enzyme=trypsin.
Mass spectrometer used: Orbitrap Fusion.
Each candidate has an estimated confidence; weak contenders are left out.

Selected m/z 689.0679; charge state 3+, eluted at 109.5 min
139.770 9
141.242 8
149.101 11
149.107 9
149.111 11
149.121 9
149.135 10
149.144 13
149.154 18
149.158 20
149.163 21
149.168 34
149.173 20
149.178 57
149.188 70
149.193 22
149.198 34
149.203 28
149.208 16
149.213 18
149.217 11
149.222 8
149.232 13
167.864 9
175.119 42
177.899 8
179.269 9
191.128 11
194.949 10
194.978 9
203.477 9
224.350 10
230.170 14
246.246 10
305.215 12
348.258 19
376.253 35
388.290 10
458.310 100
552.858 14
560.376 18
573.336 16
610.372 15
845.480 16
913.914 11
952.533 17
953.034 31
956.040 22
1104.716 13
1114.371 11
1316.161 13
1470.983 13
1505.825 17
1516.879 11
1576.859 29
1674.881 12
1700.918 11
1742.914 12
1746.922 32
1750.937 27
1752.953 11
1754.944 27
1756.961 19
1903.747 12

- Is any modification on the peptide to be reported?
  Yes, as follows: a TMTpro tag on the N-terminus and a TMTpro tag on K9.

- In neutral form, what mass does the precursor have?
  The value is 2064.182 Da, the product of (m/z − 1.00728) and 3.

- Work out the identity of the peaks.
  175.119 y1, 305.215 tag ion, 348.258 a1, 376.253 b1, 458.310 y4, 552.858 y7++, 560.376 b3, 573.336 y5, 610.372 y8++, 845.480 y13++, 1104.716 y7, 1505.825 y11, 1576.859 y12

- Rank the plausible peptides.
  [TMTpro]-AIAGNDDVK[TMTpro]DAIVR
P(correct): 99%

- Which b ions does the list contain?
  b1 and b3.

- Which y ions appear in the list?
  y1, y4, y5, y7, y8, y11, y12 and y13.